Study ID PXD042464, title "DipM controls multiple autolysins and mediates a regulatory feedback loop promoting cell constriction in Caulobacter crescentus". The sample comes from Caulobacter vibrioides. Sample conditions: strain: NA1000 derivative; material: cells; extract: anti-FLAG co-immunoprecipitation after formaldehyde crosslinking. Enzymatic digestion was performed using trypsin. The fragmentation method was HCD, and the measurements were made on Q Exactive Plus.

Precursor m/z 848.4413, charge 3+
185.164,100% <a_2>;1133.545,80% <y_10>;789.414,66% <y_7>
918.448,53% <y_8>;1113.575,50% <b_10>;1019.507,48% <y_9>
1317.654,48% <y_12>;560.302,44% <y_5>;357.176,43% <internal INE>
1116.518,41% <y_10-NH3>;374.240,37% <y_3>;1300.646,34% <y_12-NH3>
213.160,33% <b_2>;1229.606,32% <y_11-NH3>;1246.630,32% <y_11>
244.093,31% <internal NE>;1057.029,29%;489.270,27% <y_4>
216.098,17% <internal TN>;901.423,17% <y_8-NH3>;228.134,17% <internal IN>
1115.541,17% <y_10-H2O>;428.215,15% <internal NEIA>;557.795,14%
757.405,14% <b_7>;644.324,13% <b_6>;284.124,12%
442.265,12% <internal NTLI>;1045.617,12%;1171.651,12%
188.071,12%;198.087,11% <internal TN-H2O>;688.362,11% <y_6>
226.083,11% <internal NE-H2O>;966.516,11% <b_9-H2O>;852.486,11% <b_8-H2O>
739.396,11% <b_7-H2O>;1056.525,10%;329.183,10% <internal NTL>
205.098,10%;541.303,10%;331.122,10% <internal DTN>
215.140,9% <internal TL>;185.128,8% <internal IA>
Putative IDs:
* IVDTNTLINEIALNTETQADNLK (very high)
Mods: none
Monoisotopic mass: 2542.3126 Da
Matched intensity: 89%
Bonds covered: 14 of 22
Protein match: Methyl-accepting chemotaxis protein (CCNA_03247, A0A0H3CEE6)
Taxon: Caulobacter vibrioides
Neutral mass: 2542.302 Da